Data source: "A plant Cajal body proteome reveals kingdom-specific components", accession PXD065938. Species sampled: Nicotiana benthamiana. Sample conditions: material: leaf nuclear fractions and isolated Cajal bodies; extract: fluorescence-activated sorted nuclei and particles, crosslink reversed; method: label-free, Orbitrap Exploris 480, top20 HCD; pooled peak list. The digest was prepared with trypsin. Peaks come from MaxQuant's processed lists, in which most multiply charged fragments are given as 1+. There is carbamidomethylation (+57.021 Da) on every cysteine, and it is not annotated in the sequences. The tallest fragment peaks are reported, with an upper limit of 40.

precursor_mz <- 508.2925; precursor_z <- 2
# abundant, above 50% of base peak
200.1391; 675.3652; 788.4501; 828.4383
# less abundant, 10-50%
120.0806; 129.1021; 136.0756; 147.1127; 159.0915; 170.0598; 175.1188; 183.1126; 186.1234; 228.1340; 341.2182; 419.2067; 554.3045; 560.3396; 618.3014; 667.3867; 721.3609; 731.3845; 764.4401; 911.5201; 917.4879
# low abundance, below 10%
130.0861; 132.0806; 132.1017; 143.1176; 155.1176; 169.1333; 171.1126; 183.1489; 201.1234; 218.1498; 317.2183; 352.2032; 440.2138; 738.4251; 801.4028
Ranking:
- NLIDAATVAK	0.99
PTMs: none
Formula: C44H78N12O15
Calculated mass: 1014.5710 Da
Matched intensity: 46%
Bond coverage: 6 of 9
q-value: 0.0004
Order not shown by the fragments: N1-L2, A5-T7
Annotation:
- a2, 200.1391
- y8, 788.4501
- y7, 675.3652
- b2, 228.1340
- y1-H2O, 129.1021
- y6, 560.3396
- y1, 147.1127
- b3, 341.2182
- internal-VA-CO, 143.1176
- y2, 218.1498
- y1-NH3, 130.0861
- internal-VA, 171.1126
- y3, 317.2183
- y2-NH3, 201.1234